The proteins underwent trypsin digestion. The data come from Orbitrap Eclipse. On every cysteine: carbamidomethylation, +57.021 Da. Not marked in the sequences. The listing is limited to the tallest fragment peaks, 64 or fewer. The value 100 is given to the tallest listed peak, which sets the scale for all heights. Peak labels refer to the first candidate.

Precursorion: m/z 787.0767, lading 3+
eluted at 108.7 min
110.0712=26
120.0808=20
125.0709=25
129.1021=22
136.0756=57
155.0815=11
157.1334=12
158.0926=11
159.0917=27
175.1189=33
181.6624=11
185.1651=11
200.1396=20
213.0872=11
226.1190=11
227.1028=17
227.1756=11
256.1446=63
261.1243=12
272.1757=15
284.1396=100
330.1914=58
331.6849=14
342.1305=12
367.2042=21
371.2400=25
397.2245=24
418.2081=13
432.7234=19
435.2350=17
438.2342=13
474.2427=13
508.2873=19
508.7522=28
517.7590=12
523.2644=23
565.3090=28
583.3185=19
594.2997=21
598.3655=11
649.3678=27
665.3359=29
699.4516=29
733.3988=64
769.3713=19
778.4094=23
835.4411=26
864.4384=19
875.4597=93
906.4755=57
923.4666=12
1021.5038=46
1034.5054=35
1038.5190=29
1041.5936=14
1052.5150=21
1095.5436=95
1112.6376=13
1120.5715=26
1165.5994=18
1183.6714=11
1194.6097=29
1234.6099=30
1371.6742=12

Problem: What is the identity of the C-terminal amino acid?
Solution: R, arginine.

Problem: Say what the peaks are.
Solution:
1095.5436,y9+
875.4597,y7+
733.3988,b8+
136.0756,imm(Y)
1021.5038,y8-NH3+
1034.5054,b11-H2O+
175.1189,y1+
1194.6097,y10+
1038.5190,y8+
565.3090,b6+
649.3678,y5+
110.0712,imm(H)
778.4094,y6+
367.2042,b8++
1052.5150,b11+
432.7234,b9++
508.2873,b5+
864.4384,b9+
1165.5994,b12+
435.2350,y3+
227.1028,int PE
331.6849,b7++
418.2081,y3-NH3+
474.2427,b10-H2O++
438.2342,y7++
517.7590,b11-H2O++
261.1243,int YP
155.0815,int GP
158.0926,y1-NH3+
226.1190,int GPA

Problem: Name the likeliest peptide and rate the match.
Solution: HGTVIGPAMTSLVGYPELTPYR
Confidence: high
Runners-up: none found

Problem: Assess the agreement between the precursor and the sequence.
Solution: The m/z should be 787.0753 in theory, so the error is +1.7 ppm.

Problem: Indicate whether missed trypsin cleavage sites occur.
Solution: Missed sites: 0.

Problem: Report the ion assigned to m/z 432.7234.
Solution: The annotation at m/z 432.7234 is b9++, which stands for the first 9 residues (HGTVIGPAM), charge 2+.

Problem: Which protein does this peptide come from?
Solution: Possible carboxylase (Rv1722, P71980), residues 239 to 260.